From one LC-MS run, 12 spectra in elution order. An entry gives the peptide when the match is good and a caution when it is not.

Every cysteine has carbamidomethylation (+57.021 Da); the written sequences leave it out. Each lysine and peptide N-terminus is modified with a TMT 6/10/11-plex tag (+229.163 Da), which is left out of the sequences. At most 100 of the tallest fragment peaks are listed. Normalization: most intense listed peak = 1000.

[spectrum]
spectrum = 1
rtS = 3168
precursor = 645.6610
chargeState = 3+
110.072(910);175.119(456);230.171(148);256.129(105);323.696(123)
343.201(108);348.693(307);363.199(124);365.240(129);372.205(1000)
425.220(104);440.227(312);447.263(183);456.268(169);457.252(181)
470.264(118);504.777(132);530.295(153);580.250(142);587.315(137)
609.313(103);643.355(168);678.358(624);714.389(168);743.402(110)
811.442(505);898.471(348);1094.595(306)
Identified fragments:
| m/z | ion |
|---|---|
| 175.119 | y1 |
| 457.252 | y4 |
| 643.355 | y6 |
| 714.389 | y7 |
| 811.442 | y8 |
| 898.471 | y9 |
| 1094.595 | y11 |
| 440.227 | y4-NH3 |
| 348.693 | y7-H2O(2+) |
| 743.402 | b5-H3PO4 |
| 372.205 | b5-H3PO4(2+) |
| 470.264 | b7-H3PO4(2+) |
| 256.129 | int(SPA) |
| 230.171 | cleaved tag |
Candidate: RNSSS[+79.9663]PVSPASVPGQR
Certainty: fair
Not ruled out: RNSS[+79.9663]SPVSPASVPGQR, speculative
Same sequence; the site is what is uncertain.

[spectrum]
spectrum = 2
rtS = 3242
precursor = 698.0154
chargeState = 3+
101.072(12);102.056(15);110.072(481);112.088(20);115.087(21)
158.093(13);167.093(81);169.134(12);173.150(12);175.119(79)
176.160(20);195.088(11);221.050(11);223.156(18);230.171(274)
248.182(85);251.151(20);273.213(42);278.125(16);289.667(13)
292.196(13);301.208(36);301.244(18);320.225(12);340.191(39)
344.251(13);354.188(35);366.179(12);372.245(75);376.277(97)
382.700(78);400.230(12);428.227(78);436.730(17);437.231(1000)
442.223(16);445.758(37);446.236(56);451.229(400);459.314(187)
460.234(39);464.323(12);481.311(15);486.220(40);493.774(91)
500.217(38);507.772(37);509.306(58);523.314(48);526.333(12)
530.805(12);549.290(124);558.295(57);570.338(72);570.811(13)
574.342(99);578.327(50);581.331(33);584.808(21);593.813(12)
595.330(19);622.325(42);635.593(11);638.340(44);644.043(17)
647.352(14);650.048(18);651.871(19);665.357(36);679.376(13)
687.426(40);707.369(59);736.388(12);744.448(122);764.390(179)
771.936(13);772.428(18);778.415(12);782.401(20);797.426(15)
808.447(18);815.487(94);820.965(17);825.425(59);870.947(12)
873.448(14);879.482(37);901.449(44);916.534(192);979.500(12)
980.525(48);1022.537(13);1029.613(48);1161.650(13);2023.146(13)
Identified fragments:
| m/z | ion |
|---|---|
| 376.277 | y1 |
| 523.314 | y2 |
| 638.340 | y3 |
| 808.447 | y5 |
| 879.482 | y6 |
| 980.525 | y7 |
| 301.208 | b1 |
| 372.245 | b2 |
| 509.306 | b3 |
| 500.217 | b7(2+) |
| 459.314 | y2-CH4SO |
| 574.342 | y3-CH4SO |
| 687.426 | y4-CH4SO |
| 744.448 | y5-CH4SO |
| 815.487 | y6-CH4SO |
| 916.534 | y7-CH4SO |
| 1029.613 | y8-CH4SO |
| 578.327 | b4-H3PO4 |
| 289.667 | b4-H3PO4(2+) |
| 707.369 | b5-H3PO4 |
| 354.188 | b5-H3PO4(2+) |
| 764.390 | b6-H3PO4 |
| 382.700 | b6-H3PO4(2+) |
| 901.449 | b7-H3PO4 |
| 451.229 | b7-H3PO4(2+) |
| 507.772 | b8-H3PO4(2+) |
| 558.295 | b9-H3PO4(2+) |
| 593.813 | b10-H3PO4(2+) |
| 622.325 | b11-H3PO4(2+) |
| 273.213 | a1 |
| 344.251 | a2 |
| 481.311 | a3 |
| 665.357 | precursor-H3PO4(3+) |
| 102.056 | imm. E |
| 110.072 | imm. H |
| 230.171 | cleaved tag |
Candidate: AAHS[+79.9663]EGHITAGLDM[+15.9949]K
Certainty: firm

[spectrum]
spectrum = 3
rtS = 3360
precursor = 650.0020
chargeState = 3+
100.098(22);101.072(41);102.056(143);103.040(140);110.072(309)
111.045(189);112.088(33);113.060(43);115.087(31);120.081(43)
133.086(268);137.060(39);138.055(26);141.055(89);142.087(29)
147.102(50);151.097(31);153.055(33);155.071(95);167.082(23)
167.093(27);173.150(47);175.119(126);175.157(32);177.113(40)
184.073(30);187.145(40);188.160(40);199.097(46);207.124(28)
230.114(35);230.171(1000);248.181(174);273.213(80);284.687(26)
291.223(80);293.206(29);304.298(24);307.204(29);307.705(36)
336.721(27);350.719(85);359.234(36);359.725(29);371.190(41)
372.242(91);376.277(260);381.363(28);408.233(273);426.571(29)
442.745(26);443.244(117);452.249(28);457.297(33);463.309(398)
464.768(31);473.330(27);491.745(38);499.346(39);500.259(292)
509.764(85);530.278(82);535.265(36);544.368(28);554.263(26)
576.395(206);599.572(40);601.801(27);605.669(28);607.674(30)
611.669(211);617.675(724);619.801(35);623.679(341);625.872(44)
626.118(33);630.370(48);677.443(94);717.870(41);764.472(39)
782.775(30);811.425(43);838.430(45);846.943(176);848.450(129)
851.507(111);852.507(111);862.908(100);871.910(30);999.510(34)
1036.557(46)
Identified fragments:
| m/z | ion |
|---|---|
| 376.277 | y1 |
| 463.309 | y2 |
| 576.395 | y3 |
| 677.443 | y4 |
| 764.472 | y5 |
| 851.507 | y6 |
| 457.297 | b2 |
| 307.204 | b3(2+) |
| 350.719 | b4(2+) |
| 408.233 | b5(2+) |
| 442.745 | b6-H3PO4(2+) |
| 999.510 | b7-H3PO4 |
| 500.259 | b7-H3PO4(2+) |
| 112.088 | imm. R-NH3 |
| 230.171 | cleaved tag |
| 852.507 | y6+i |
Candidate: LNRSDS[+79.9663]DSSTLSK
Certainty: firm

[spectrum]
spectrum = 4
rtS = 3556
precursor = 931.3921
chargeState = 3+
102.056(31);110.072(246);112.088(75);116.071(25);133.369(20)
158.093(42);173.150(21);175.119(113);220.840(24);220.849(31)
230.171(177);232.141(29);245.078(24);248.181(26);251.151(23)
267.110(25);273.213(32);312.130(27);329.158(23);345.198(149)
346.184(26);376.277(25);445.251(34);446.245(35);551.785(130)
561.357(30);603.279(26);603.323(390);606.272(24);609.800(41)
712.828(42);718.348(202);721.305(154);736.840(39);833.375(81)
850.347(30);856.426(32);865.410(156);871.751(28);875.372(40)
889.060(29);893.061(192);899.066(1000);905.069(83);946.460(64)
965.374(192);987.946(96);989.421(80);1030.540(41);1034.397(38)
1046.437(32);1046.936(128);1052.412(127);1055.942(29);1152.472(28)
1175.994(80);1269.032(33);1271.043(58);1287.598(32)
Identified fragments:
| m/z | ion |
|---|---|
| 175.119 | y1 |
| 232.141 | y2 |
| 346.184 | y3 |
| 445.251 | y4 |
| 603.323 | y6 |
| 718.348 | y7 |
| 833.375 | y8 |
| 946.460 | y9 |
| 551.785 | y10(2+) |
| 345.198 | b1 |
| 446.245 | b2 |
| 606.272 | b3 |
| 721.305 | b4 |
| 850.347 | b5 |
| 965.374 | b6 |
| 1052.412 | b7 |
| 158.093 | y1-NH3 |
| 329.158 | y3-NH3 |
| 736.840 | y14-H3PO4(2+) |
| 865.410 | y17-H3PO4(2+) |
| 1034.397 | b7-H2O |
| 1046.437 | b17-H3PO4(2+) |
| 245.078 | int(DE) |
| 102.056 | imm. E |
| 112.088 | imm. R-NH3 |
| 230.171 | cleaved tag |
Candidate: DTCDEDSVAGES[+79.9663]DRIDDGTVNGR
Certainty: good
Not ruled out: DTCDEDS[+79.9663]VAGESDRIDDGTVNGR, speculative
Same sequence; the site is what is uncertain.

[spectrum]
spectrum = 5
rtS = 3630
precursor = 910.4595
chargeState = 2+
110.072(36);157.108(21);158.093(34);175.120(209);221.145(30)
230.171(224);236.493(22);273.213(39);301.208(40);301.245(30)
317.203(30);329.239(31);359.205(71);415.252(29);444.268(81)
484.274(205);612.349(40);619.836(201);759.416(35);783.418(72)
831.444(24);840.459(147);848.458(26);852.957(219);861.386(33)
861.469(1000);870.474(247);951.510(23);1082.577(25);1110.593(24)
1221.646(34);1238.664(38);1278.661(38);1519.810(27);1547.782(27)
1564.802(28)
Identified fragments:
| m/z | ion |
|---|---|
| 175.120 | y1 |
| 612.349 | y6 |
| 759.416 | y7 |
| 1238.664 | y11 |
| 619.836 | y11(2+) |
| 301.208 | b1 |
| 415.252 | b2 |
| 157.108 | y1-H2O |
| 158.093 | y1-NH3 |
| 1221.646 | y11-NH3 |
| 484.274 | b3-H3PO4 |
| 1110.593 | b8-H3PO4 |
| 273.213 | a1 |
| 861.469 | precursor-H3PO4(2+) |
| 230.171 | cleaved tag |
Candidate: ANS[+79.9663]PPREFPPATAR
Certainty: good

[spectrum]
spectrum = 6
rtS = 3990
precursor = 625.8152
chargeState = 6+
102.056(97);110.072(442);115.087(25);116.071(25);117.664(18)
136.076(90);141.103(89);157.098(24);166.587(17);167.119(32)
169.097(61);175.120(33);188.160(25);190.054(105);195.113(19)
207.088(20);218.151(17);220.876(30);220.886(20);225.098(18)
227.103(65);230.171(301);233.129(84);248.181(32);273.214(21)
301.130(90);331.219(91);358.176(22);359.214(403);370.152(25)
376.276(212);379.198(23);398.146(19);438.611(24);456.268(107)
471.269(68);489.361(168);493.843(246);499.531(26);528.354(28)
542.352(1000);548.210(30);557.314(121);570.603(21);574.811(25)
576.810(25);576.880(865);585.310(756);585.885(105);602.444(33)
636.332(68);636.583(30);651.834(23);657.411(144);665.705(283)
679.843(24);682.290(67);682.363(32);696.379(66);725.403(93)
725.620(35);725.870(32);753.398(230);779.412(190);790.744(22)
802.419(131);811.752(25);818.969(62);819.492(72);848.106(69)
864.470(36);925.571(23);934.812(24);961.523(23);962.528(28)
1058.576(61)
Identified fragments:
| m/z | ion |
|---|---|
| 376.276 | y1 |
| 489.361 | y2 |
| 602.444 | y3 |
| 819.492 | y5 |
| 657.411 | y7(2+) |
| 438.611 | y7(3+) |
| 818.969 | y10(2+) |
| 665.705 | y13(3+) |
| 779.412 | y16(3+) |
| 359.214 | b1 |
| 456.268 | b2 |
| 585.310 | b3 |
| 682.363 | b4 |
| 753.398 | b5 |
| 331.219 | a1 |
| 557.314 | a3 |
| 725.403 | a5 |
| 141.103 | int(PA-CO) |
| 167.119 | int(PP-CO) |
| 169.097 | int(PA) |
| 195.113 | int(PP) |
| 227.103 | int(PE) |
| 301.130 | int(YH) |
| 358.176 | int(PPY) |
| 102.056 | imm. E |
| 110.072 | imm. H |
| 136.076 | imm. Y |
| 230.171 | cleaved tag |
Candidate: EPEPAPPYHS[+79.9663]PEDSRDHADKHGCIIK
Certainty: fair
Not ruled out: EPEPAPPYHSPEDS[+79.9663]RDHADKHGCIIK, speculative; EPEPAPPY[+79.9663]HSPEDSRDHADKHGCIIK, speculative
Same sequence; the site is what is uncertain.

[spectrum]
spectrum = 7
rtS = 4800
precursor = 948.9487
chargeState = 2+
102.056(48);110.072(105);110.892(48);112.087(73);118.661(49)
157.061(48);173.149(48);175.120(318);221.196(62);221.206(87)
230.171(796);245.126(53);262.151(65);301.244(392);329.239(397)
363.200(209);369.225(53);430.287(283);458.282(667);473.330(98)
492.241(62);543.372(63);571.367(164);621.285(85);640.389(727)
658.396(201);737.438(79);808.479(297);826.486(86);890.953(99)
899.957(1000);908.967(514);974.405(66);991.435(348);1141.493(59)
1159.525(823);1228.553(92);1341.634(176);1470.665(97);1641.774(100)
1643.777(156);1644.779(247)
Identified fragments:
| m/z | ion |
|---|---|
| 175.120 | y1 |
| 262.151 | y2 |
| 363.200 | y3 |
| 492.241 | y4 |
| 621.285 | y5 |
| 991.435 | y9 |
| 1159.525 | y11 |
| 329.239 | b1 |
| 458.282 | b2 |
| 571.367 | b3 |
| 245.126 | y2-NH3 |
| 974.405 | y9-NH3 |
| 1228.553 | y12-H3PO4 |
| 1341.634 | y13-H3PO4 |
| 1470.665 | y14-H3PO4 |
| 640.389 | b4-H3PO4 |
| 737.438 | b5-H3PO4 |
| 808.479 | b6-H3PO4 |
| 301.244 | a1 |
| 430.287 | a2 |
| 543.372 | a3 |
| 899.957 | precursor-H3PO4(2+) |
| 102.056 | imm. E |
| 112.087 | imm. R-NH3 |
| 230.171 | cleaved tag |
Candidate: VELS[+79.9663]PAPSGEEETSR
Certainty: firm

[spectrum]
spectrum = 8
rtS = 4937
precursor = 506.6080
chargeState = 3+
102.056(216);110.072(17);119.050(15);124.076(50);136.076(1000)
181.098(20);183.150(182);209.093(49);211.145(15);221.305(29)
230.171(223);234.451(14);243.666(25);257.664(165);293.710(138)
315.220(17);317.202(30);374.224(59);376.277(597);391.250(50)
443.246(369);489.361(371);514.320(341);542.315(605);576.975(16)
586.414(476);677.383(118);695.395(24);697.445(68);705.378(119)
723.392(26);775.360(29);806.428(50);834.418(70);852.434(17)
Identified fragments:
| m/z | ion |
|---|---|
| 376.277 | y1 |
| 489.361 | y2 |
| 586.414 | y3 |
| 293.710 | y3(2+) |
| 317.202 | b1 |
| 374.224 | b2 |
| 697.445 | y4-H2O |
| 443.246 | b3-H3PO4 |
| 542.315 | b4-H3PO4 |
| 705.378 | b5-H3PO4 |
| 834.418 | b6-H3PO4 |
| 183.150 | int(PL-CO) |
| 211.145 | int(PL) |
| 102.056 | imm. E |
| 136.076 | imm. Y |
| 230.171 | cleaved tag |
Candidate: SGS[+79.9663]VYEPLK
Certainty: firm

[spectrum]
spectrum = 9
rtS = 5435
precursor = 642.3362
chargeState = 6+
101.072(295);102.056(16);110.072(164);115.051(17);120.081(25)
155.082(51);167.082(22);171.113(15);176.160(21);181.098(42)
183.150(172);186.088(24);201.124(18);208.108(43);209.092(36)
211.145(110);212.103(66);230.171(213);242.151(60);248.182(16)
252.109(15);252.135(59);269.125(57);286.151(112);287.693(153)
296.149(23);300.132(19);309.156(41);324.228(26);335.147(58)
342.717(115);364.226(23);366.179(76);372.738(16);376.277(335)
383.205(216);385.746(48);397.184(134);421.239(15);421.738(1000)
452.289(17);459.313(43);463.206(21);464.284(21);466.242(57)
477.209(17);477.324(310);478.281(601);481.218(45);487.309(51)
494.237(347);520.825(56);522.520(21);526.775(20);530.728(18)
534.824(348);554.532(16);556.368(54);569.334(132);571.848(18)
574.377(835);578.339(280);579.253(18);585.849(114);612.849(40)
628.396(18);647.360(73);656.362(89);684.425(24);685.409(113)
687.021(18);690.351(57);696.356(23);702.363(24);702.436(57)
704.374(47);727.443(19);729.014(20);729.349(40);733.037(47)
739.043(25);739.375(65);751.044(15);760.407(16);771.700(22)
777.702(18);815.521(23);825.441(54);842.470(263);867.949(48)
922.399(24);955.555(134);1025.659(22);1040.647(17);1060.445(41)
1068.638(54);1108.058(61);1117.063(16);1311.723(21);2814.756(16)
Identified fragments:
| m/z | ion |
|---|---|
| 376.277 | y1 |
| 477.324 | y2 |
| 574.377 | y3 |
| 287.693 | y3(2+) |
| 702.436 | y4 |
| 815.521 | y5 |
| 1025.659 | y7 |
| 727.443 | b6 |
| 364.226 | b6(2+) |
| 842.470 | b7 |
| 421.738 | b7(2+) |
| 955.555 | b8 |
| 478.281 | b8(2+) |
| 1068.638 | b9 |
| 534.824 | b9(2+) |
| 777.702 | b21(3+) |
| 459.313 | y2-H2O |
| 556.368 | y3-H2O |
| 684.425 | y4-H2O |
| 685.409 | y4-NH3 |
| 342.717 | y4-H2O(2+) |
| 825.441 | b7-NH3 |
| 569.334 | b10-H3PO4(2+) |
| 612.849 | b11-H3PO4(2+) |
| 1311.723 | b12-H3PO4 |
| 656.362 | b12-H3PO4(2+) |
| 696.356 | b12-H2O(2+) |
| 1117.063 | b21-H3PO4(2+) |
| 1040.647 | a9 |
| 115.051 | int(GG) |
| 155.082 | int(PG) |
| 183.150 | int(PL-CO) |
| 186.088 | int(GQ) |
| 211.145 | int(PL) |
| 212.103 | int(PGG) |
| 242.151 | int(LQ) |
| 252.109 | int(HGG) |
| 252.135 | int(PPG) |
| 269.125 | int(PGGG) |
| 300.132 | int(GGGQ) |
| 309.156 | int(PPGG) |
| 324.228 | int(PLL) |
| 366.179 | int(PPGGG) |
| 397.184 | int(PGGGQ) |
| 452.289 | int(QPLL) |
| 494.237 | int(PPGGGQ) |
| 579.253 | int(PESQH) |
| 101.072 | imm. Q |
| 102.056 | imm. E |
| 110.072 | imm. H |
| 230.171 | cleaved tag |
Candidate: RGAAAADLLS[+79.9663]SSPESQHGGTQPPGGGQPLLQPTK
Certainty: tentative
Not ruled out: RGAAAADLLSS[+79.9663]SPESQHGGTQPPGGGQPLLQPTK, speculative; RGAAAADLLSSS[+79.9663]PESQHGGTQPPGGGQPLLQPTK, speculative
Same sequence; the site is what is uncertain.

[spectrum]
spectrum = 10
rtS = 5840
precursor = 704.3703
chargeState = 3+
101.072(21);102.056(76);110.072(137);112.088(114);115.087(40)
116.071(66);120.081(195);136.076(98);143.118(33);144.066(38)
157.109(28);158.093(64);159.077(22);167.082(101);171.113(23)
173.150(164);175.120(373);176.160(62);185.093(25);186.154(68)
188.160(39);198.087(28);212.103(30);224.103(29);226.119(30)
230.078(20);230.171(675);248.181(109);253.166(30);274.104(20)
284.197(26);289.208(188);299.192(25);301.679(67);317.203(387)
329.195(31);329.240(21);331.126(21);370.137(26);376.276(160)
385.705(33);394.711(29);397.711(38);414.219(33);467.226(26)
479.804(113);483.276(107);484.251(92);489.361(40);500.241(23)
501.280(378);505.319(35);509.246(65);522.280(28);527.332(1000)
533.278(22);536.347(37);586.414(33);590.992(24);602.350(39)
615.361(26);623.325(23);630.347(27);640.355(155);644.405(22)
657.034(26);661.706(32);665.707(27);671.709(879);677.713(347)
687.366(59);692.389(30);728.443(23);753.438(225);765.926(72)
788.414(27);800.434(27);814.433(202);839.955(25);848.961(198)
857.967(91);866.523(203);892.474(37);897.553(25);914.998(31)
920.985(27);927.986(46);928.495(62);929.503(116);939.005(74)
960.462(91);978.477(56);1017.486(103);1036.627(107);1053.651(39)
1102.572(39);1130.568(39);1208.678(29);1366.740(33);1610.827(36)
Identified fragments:
| m/z | ion |
|---|---|
| 175.120 | y1 |
| 501.280 | y4 |
| 329.195 | y5(2+) |
| 1053.651 | y9 |
| 527.332 | y9(2+) |
| 692.389 | y13(2+) |
| 765.926 | y14(2+) |
| 317.203 | b1 |
| 1610.827 | b13 |
| 157.109 | y1-H2O |
| 158.093 | y1-NH3 |
| 484.251 | y4-NH3 |
| 640.355 | y5-NH3 |
| 753.438 | y6-NH3 |
| 866.523 | y7-NH3 |
| 1036.627 | y9-NH3 |
| 1208.678 | y11-NH3 |
| 1366.740 | y13-NH3 |
| 800.434 | y15-H3PO4(2+) |
| 848.961 | y16-H3PO4(2+) |
| 483.276 | b3-H3PO4 |
| 630.347 | b4-H3PO4 |
| 687.366 | b5-H3PO4 |
| 788.414 | b6-H3PO4 |
| 960.462 | b8-H3PO4 |
| 1017.486 | b9-H3PO4 |
| 1130.568 | b10-H3PO4 |
| 289.208 | a1 |
| 671.709 | precursor-H3PO4(3+) |
| 143.118 | int(GL-CO) |
| 159.077 | int(GT) |
| 171.113 | int(GL) |
| 226.119 | int(PQ) |
| 230.078 | int(GDG) |
| 274.104 | int(TGD) |
| 284.197 | int(GLL) |
| 331.126 | int(GTGD) |
| 101.072 | imm. Q |
| 112.088 | imm. R-NH3 |
| 120.081 | imm. F |
| 230.171 | cleaved tag |
Candidate: SPS[+79.9663]FGTGDGLLLRPQTR
Certainty: good

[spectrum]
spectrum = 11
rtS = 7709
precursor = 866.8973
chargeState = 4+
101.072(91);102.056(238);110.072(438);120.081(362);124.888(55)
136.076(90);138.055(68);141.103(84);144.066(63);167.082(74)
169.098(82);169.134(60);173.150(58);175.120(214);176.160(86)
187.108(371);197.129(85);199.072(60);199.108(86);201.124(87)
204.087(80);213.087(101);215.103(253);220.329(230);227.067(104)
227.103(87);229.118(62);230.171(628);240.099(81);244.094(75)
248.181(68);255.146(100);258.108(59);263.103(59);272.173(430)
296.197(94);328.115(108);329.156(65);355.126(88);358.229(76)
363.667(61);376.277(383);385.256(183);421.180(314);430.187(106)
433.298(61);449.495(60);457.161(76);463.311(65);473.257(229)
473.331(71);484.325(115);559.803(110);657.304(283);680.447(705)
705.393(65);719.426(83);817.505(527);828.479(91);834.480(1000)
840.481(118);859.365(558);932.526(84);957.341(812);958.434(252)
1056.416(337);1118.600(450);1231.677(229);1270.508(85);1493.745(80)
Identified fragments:
| m/z | ion |
|---|---|
| 175.120 | y1 |
| 272.173 | y2 |
| 385.256 | y3 |
| 484.325 | y4 |
| 680.447 | y6 |
| 817.505 | y7 |
| 932.526 | y8 |
| 1118.600 | y10 |
| 559.803 | y10(2+) |
| 1231.677 | y11 |
| 358.229 | b1 |
| 473.257 | b2 |
| 957.341 | b6 |
| 1056.416 | b7 |
| 1270.508 | b9 |
| 255.146 | y2-NH3 |
| 657.304 | b4-H3PO4 |
| 859.365 | b6-H3PO4 |
| 958.434 | b7-H3PO4 |
| 169.134 | int(PV-CO) |
| 187.108 | int(DV-CO) |
| 197.129 | int(PV) |
| 201.124 | int(VE-CO) |
| 215.103 | int(DV) |
| 229.118 | int(VE) |
| 240.099 | int(EQ-H2O) |
| 244.094 | int(QD) |
| 258.108 | int(EQ) |
| 263.103 | int(DF) |
| 296.197 | int(PVV) |
| 101.072 | imm. Q |
| 102.056 | imm. E |
| 110.072 | imm. H |
| 120.081 | imm. F |
| 230.171 | cleaved tag |
Candidate: QDS[+79.9663]DSDVVDVEDTEQDFIGEDHPVVIPR
Certainty: good

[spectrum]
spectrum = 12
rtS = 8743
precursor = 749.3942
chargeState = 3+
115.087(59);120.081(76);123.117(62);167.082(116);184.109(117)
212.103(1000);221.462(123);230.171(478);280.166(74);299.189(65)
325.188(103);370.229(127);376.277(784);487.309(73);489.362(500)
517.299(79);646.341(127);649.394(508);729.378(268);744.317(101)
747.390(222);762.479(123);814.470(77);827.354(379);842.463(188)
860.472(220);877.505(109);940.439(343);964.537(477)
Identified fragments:
| m/z | ion |
|---|---|
| 376.277 | y1 |
| 489.362 | y2 |
| 649.394 | y3 |
| 762.479 | y4 |
| 877.505 | y5 |
| 964.537 | y6 |
| 744.317 | b4 |
| 370.229 | b2-H3PO4 |
| 517.299 | b3-H3PO4 |
| 646.341 | b4-H3PO4 |
| 747.390 | b5-H3PO4 |
| 827.354 | b5-H2O |
| 860.472 | b6-H3PO4 |
| 940.439 | b6-H2O |
| 184.109 | int(PN-CO) |
| 212.103 | int(PN) |
| 325.188 | int(LPN) |
| 120.081 | imm. F |
| 230.171 | cleaved tag |
Candidate: AS[+79.9663]FETLPNISDLCLK
Certainty: firm

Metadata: The sample comes from Mus musculus. Phosphoproteomics of mouse models of neurodegeneration (CK-p25, 5XFAD, Tau P301S) in hippocampus and cortex, compared with wild-type or control mice. TMT-multiplexed peptides were enriched for phosphotyrosine, MAPK/CDK substrate motifs or global phosphopeptides. Digestion was done with trypsin. Precursor fragmentation: HCD.